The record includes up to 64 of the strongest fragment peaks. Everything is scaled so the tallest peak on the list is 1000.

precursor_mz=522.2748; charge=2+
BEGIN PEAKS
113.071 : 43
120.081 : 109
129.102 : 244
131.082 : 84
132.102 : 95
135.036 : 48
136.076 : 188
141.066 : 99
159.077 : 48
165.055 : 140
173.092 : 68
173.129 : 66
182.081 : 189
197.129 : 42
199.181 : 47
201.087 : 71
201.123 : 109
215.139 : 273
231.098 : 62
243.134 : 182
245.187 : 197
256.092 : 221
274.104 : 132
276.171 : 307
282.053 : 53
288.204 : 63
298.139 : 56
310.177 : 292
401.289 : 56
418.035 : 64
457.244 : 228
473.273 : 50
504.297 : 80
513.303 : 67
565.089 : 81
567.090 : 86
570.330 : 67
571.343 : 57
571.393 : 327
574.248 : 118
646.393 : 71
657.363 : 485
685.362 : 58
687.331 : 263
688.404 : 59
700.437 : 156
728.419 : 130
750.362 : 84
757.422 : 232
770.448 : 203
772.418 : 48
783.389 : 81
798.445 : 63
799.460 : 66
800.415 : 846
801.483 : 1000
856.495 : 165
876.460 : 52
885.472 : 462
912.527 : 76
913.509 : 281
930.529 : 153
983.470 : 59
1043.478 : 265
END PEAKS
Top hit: GTDLSIFKY (very high)
Modified residues: none | Molecular formula: C49H74N10O15 | Error: +1.5 ppm | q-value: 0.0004 | Protein match: Syndetin (VPS50, Q96JG6) | Precursor neutral mass: 1042.535 Da | Order taken from the database: G1-T2
Fragment annotation: imm(F) (120.081) | a2 (131.082) | imm(Y) (136.076) | b2-H2O (141.066) | b2 (159.077) | y1 (182.081) | b3-H2O (256.092) | b3 (274.104) | y2 (310.177) | y3 (457.244) | y4 (570.330) | y5 (657.363) | y6 (770.448) | y7 (885.472)
Looks chimeric with: LETEGLLRI [z=2] - y1 (132.102) | b2 (243.134) | y2 (288.204) | y3 (401.289) | y5 (571.393) | y6 (700.437) | y7 (801.483) | y8 (930.529)

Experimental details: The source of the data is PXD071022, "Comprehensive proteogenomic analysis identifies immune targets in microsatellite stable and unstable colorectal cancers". The sample is from Homo sapiens. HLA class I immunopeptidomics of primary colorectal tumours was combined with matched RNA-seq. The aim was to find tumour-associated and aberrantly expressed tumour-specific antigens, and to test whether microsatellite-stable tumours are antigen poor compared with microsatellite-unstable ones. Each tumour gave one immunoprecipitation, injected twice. Recorded for this sample: material: primary tumor tissue (large intestine); clinical group: mucinous adenocarcinoma; extract: HLA class I peptides (W6/32 immunoprecipitation). Sample preparation did not include digestion with a protease. Spectra from Orbitrap Ascend.